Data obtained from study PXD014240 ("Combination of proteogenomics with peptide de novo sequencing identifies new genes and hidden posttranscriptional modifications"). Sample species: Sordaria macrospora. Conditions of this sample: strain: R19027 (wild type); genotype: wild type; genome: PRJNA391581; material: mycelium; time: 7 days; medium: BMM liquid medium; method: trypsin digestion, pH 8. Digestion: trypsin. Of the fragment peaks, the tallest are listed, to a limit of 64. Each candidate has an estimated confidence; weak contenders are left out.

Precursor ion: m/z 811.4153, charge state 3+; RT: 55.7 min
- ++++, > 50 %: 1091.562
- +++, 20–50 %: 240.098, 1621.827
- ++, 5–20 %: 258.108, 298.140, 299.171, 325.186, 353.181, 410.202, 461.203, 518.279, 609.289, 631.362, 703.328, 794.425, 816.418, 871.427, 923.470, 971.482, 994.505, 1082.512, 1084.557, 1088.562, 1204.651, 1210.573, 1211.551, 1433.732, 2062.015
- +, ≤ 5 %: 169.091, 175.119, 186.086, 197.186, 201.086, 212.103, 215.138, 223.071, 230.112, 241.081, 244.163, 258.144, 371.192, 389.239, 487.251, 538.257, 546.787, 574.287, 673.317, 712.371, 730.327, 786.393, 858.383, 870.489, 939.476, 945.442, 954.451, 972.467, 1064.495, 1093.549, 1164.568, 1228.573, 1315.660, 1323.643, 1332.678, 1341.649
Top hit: EQLGQAEDKTQLPAEYIELEK
Posterior probability: 99%
Modified residues: none
Precursor mass error: +5.0 ppm
Share of listed intensity explained: 72%
Cleavages seen: 12 of 20
From protein: BAR domain-containing protein (SMACR_12585, A0A8S9A0N5)
Location: 31-51
Precursor neutral mass: 2431.224 Da
Stretches of unproven order: E1-Q2, G4-K9, L19-K21
Identified fragments:
m/z 186.09: internal GQ
m/z 201.09: internal AE
m/z 230.11: a2
m/z 240.10: b2-H2O
m/z 241.08: b2-NH3
m/z 258.11: b2
m/z 258.14: y2-H2O
m/z 298.14: internal PAE
m/z 299.17: internal QLG
m/z 353.18: b3-H2O
m/z 371.19: b3
m/z 389.24: y3
m/z 410.20: b4-H2O
m/z 461.20: internal PAEY
m/z 518.28: y4
m/z 538.26: b5-H2O
m/z 574.29: internal PAEYI
m/z 609.29: b6-H2O
m/z 631.36: y5
m/z 703.33: internal PAEYIE
m/z 794.43: y6
m/z 923.47: y7
m/z 994.51: y8
m/z 1082.51: b10-H2O
m/z 1091.56: y9
m/z 1204.65: y10
m/z 1210.57: b11-H2O
m/z 1211.55: b11-NH3
m/z 1228.57: b11
m/z 1315.66: y11-NH3
m/z 1323.64: b12-H2O
m/z 1332.68: y11
m/z 1341.65: b12
m/z 1433.73: y12
m/z 2062.02: y18